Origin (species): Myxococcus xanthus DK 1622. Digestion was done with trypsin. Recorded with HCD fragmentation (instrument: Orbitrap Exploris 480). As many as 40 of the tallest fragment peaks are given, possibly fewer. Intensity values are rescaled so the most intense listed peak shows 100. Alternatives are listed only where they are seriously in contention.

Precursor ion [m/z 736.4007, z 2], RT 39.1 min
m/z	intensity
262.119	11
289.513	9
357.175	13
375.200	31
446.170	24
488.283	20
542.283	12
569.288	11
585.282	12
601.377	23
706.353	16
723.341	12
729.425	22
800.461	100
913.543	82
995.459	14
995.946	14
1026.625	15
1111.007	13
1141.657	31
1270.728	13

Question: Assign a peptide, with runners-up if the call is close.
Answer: AMQDLLAQLIAER
Probability correct: 0.99

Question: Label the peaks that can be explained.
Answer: y7+ 800.461 | y8+ 913.543 | y10+ 1141.657 | y3+ 375.200 | b4+ 446.170 | y6+ 729.425 | y4+ 488.283 | y9+ 1026.625 | int(QDL) 357.175